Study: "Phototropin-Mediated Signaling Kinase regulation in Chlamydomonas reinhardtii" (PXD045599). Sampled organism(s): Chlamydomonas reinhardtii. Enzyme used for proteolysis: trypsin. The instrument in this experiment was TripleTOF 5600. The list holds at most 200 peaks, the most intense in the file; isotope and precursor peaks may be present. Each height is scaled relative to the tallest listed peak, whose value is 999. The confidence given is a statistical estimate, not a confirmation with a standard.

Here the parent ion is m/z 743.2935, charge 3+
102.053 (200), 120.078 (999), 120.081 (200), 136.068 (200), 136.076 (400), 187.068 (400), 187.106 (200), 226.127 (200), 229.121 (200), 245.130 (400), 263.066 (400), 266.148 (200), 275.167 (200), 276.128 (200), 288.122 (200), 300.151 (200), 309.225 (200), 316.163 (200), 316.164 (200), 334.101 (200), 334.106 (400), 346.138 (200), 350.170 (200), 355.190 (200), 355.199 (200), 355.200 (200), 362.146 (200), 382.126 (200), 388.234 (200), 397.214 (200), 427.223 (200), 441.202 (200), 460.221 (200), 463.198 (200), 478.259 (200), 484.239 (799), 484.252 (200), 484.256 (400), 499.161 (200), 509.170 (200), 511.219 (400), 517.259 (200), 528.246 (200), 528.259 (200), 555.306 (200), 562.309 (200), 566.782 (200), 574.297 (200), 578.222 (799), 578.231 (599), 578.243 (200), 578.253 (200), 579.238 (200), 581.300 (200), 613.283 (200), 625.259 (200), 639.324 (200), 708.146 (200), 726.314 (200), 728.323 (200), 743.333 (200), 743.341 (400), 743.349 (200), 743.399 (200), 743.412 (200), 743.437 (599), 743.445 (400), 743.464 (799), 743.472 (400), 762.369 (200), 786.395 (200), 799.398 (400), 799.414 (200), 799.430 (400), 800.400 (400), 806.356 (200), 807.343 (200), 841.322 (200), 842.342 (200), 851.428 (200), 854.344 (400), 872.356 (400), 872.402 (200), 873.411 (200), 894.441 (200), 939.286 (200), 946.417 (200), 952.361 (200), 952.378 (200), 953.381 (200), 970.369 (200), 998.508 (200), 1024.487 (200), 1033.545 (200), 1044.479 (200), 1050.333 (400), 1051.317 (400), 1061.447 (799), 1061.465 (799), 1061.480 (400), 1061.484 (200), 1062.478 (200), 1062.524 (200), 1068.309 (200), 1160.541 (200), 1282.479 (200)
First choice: SPVAEPFAM[+15.9949]DVESQS[+79.9663]S[+79.9663]DGAK
Estimated confidence: 40%
Not ruled out: SPVAEPFAM[+15.9949]DVES[+79.9663]QSS[+79.9663]DGAK (30%); SPVAEPFAM[+15.9949]DVES[+79.9663]QS[+79.9663]SDGAK (20%)
Organism: Chlamydomonas reinhardtii
Observed mass: 2226.859 Da
Matched peaks (best match): 275.167 [y3], 939.286 [y8], 1068.309 [y9], 355.199 [b4], 484.239 [b5], 581.300 [b6], 799.398 [b8], 946.417 [b9], 1061.465 [b10], 1160.541 [b11], 841.322 [y8-H3PO4], 970.369 [y9-H3PO4], 1050.333 [y9-H2O], 1051.317 [y9-NH3], 266.148 [b3-H2O], 120.081 [imm. F], 800.400 [b8 iso1], 1062.478 [b10 iso1]